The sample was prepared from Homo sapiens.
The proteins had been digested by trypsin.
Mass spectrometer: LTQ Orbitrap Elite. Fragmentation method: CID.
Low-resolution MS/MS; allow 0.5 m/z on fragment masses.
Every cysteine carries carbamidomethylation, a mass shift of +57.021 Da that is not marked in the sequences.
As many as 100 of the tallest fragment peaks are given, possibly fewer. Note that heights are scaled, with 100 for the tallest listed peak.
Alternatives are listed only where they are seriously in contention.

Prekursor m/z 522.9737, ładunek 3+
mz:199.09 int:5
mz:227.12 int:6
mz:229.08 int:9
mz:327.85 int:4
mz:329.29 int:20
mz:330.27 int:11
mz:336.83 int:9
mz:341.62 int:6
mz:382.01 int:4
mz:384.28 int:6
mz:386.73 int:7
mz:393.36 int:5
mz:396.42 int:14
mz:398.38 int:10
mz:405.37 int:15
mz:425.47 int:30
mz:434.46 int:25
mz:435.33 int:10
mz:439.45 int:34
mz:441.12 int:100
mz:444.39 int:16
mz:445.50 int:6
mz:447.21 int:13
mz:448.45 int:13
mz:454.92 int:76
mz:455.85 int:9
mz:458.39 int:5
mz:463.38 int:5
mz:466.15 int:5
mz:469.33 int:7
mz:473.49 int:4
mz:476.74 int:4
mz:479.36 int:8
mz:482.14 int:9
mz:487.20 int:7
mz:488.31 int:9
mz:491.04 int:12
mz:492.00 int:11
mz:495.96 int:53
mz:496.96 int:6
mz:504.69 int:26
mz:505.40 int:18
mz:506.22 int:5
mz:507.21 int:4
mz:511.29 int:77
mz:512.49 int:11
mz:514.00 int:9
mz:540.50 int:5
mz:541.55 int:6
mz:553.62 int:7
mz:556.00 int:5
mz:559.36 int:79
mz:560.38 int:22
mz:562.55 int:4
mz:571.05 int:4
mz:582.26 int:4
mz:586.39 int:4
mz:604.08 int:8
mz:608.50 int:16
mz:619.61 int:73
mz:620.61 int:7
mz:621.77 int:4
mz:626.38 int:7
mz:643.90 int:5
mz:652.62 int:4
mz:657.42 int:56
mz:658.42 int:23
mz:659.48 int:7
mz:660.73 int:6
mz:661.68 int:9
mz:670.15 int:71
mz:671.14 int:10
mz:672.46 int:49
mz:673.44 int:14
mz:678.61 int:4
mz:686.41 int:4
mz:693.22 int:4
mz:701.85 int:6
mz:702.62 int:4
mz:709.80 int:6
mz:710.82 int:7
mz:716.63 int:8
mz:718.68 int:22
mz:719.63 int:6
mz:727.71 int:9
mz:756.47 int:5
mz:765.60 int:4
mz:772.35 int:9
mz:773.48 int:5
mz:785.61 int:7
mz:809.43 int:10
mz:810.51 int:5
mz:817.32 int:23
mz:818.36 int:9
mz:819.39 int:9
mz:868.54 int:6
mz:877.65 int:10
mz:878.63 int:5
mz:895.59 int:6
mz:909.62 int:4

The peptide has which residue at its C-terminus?
Lysine, K.

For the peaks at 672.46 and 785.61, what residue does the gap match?
They sit 113.15 apart, and that matches leucine or isoleucine (L/I) (residue mass 113.08).

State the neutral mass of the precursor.
From (m/z − 1.00728) × 3 we get 1565.899 Da.

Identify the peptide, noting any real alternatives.
1) LDTPIKNLLDTPVK (prob. 99%)

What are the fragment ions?
* 229.08 = b(2)+
* 336.83 = y(6)++
* 439.45 = b(8)-H2O++
* 444.39 = y(4)+
* 445.50 = y(4)+ iso1
* 447.21 = y(12)+++
* 495.96 = b(9)-H2O++
* 540.50 = b(5)+
* 559.36 = y(5)+
* 560.38 = y(5)+ iso1
* 619.61 = y(11)++
* 670.15 = y(12)++
* 672.46 = y(6)+
* 673.44 = y(6)+ iso1
* 727.71 = y(13)++
* 785.61 = y(7)+
* 895.59 = b(8)+

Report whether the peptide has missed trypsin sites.
No cut occurred after K6, so the count is 1.

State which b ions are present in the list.
b2, b5 and b8.

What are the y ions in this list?
y4, y5, y6, y7, y11, y12 and y13.